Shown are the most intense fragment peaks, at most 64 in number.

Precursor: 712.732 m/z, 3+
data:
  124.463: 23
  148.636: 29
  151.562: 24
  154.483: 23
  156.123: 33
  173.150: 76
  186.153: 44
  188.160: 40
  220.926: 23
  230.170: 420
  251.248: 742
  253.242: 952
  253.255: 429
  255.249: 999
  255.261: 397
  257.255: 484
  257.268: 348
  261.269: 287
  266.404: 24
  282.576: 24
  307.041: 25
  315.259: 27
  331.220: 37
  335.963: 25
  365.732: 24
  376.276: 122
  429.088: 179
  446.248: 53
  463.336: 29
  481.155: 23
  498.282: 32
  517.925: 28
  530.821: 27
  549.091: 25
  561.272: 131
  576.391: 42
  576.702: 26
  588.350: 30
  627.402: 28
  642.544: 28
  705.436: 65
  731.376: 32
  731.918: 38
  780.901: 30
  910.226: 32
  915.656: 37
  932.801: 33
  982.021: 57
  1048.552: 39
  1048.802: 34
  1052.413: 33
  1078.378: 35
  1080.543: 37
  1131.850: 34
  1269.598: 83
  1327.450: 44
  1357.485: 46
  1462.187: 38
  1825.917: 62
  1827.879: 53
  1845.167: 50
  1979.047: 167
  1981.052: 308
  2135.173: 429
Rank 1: [+229.1629]-TDDLGK[+229.1629]GGNDESLK[+229.1629] - high, 90%
Elemental formula: C82[13C]12H157N20[15N]3O32; Explained intensity: 12%; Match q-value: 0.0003; Source protein: Superoxide dismutase [Cu-Zn] (A0A3Q2EED7); Protein positions: 124-137; Order taken from the database: G7-D10, S12-L13
Peak identities:
* 230.170 = intact tag
* 331.220 = b1
* 376.276 = y1
* 446.248 = b2
* 561.272 = b3
* 576.391 = y3
* 705.436 = y4
* 731.376 = b5
* 731.918 = y10 2+
* 780.901 = b11 2+
* 1048.552 = y8

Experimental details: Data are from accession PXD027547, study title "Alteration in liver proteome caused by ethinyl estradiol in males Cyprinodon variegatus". Organism of origin: Cyprinodon variegatus. Recorded for this sample: run type: fraction series; material: liver; sex: male; TMT mix: 5 ethinyl estradiol 100 ng/L pools and 5 solvent control (DMSO) pools; time: 7 days exposure. enzyme=trypsin. The mass spectrometer was LTQ Orbitrap Elite.